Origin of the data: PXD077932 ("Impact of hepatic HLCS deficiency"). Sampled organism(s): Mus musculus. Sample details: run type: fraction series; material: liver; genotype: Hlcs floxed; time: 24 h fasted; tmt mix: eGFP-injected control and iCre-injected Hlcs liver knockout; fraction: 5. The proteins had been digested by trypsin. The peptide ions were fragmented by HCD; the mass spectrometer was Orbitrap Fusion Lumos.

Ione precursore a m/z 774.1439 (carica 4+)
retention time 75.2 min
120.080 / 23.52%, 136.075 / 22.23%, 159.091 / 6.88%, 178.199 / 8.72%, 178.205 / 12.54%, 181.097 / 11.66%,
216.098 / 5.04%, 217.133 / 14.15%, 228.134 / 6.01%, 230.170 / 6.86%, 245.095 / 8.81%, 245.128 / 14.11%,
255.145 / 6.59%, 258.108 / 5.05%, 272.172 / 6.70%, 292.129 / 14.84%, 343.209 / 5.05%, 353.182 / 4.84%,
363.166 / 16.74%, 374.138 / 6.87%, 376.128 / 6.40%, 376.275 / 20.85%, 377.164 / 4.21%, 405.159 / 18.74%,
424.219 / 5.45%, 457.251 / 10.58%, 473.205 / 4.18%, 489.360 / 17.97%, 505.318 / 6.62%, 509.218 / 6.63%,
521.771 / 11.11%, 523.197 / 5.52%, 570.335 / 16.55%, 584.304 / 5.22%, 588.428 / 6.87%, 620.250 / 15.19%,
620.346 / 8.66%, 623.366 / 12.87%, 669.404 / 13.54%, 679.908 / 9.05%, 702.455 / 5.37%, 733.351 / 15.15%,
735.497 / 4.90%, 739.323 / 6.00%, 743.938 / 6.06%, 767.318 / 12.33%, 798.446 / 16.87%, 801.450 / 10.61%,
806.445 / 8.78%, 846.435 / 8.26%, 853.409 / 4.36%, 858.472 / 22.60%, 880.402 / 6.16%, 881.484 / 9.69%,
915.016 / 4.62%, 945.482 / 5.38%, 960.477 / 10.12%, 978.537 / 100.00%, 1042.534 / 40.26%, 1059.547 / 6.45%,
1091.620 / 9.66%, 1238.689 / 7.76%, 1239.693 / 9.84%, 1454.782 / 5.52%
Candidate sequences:
1. YQALGAELNVLPFC(+57.02)SQFIPM(+15.99)EVINAPR	confident, 99%
Molecular formula: C140H217N35O40S2
Monoisotopic mass: 3092.5463 Da
Error: +0.0 ppm
Bond coverage: 14 of 26
Organism: Mus musculus
Observed mass: 3092.546 Da
Residues the ladder does not order: Y1-Q2, L4-E7, L11-I18, P26-R27
Matched peaks:
120.080 / 23.52% <imm F>, 136.075 / 22.23% <imm Y>, 159.091 / 6.88% <?>, 178.199 / 8.72% <?>, 178.205 / 12.54% <?>, 181.097 / 11.66% <?>,
216.098 / 5.04% <?>, 217.133 / 14.15% <?>, 228.134 / 6.01% <?>, 230.170 / 6.86% <?>, 245.095 / 8.81% <?>, 245.128 / 14.11% <?>,
255.145 / 6.59% <y2-NH3+>, 258.108 / 5.05% <internal GAE>, 272.172 / 6.70% <y2+>, 292.129 / 14.84% <b2+>, 343.209 / 5.05% <y3+>, 353.182 / 4.84% <?>,
363.166 / 16.74% <b3+>, 374.138 / 6.87% <internal PM(+15.99)E>, 376.128 / 6.40% <internal C(+57.02)SQ>, 376.275 / 20.85% <?>, 377.164 / 4.21% <?>, 405.159 / 18.74% <internal PFC(+57.02)>,
424.219 / 5.45% <?>, 457.251 / 10.58% <y4+>, 473.205 / 4.18% <internal PM(+15.99)EV>, 489.360 / 17.97% <?>, 505.318 / 6.62% <?>, 509.218 / 6.63% <?>,
521.771 / 11.11% <y9++>, 523.197 / 5.52% <internal FC(+57.02)SQ>, 570.335 / 16.55% <y5+>, 584.304 / 5.22% <?>, 588.428 / 6.87% <?>, 620.250 / 15.19% <internal PFC(+57.02)SQ>,
620.346 / 8.66% <?>, 623.366 / 12.87% <?>, 669.404 / 13.54% <y6+>, 679.908 / 9.05% <?>, 702.455 / 5.37% <?>, 733.351 / 15.15% <b7+>,
735.497 / 4.90% <?>, 739.323 / 6.00% <?>, 743.938 / 6.06% <?>, 767.318 / 12.33% <internal PFC(+57.02)SQF>, 798.446 / 16.87% <y7+>, 801.450 / 10.61% <?>,
806.445 / 8.78% <?>, 846.435 / 8.26% <b8+>, 853.409 / 4.36% <?>, 858.472 / 22.60% <?>, 880.402 / 6.16% <?>, 881.484 / 9.69% <y8-CH4SO+>,
915.016 / 4.62% <?>, 945.482 / 5.38% <y8+>, 960.477 / 10.12% <b9+>, 978.537 / 100.00% <y9-CH4SO+>, 1042.534 / 40.26% <y9+>, 1059.547 / 6.45% <b10+>,
1091.620 / 9.66% <y10-CH4SO+>, 1238.689 / 7.76% <y11-CH4SO+>, 1239.693 / 9.84% <y11-CH4SO+ iso1>, 1454.782 / 5.52% <?>